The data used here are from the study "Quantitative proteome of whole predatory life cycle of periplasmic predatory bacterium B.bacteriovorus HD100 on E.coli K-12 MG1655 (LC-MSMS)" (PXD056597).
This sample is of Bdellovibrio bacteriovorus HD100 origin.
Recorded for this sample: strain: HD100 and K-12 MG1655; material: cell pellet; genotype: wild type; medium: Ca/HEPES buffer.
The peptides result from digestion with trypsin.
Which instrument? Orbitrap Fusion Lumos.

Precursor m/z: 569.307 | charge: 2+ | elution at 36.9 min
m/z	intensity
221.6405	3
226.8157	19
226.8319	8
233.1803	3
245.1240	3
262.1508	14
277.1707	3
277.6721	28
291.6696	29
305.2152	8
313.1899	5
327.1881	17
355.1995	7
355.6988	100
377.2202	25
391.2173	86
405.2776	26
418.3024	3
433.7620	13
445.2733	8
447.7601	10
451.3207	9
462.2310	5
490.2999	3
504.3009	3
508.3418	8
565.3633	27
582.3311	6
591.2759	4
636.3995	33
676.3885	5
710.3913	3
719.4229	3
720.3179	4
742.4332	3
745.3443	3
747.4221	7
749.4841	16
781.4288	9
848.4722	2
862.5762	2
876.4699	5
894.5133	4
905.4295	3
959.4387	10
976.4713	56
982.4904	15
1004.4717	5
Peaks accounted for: 262.15 is y2 +SR | 462.23 is y4 +AE | 591.28 is y5 +E | 720.32 is y6 +E | 418.30 is b1 +[TMTpro]-L | 676.39 is b3 +EE | 747.42 is b4 +A | 876.47 is b5 +E | 245.12 is y2-NH3 | 848.47 is a5 | 305.22 is whole tag
Peptide: [TMTpro]-LEEAESR (probable)
Elemental formula: C41[13C]7H81N11[15N]2O18; Monoisotopic mass: 1136.5998 Da; Share of listed intensity explained: 9%; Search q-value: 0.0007; Protein: DNA repair protein RecN (recN, Q6MII4); Protein positions: 308-314; Organism: Bdellovibrio bacteriovorus; Neutral mass: 1136.599 Da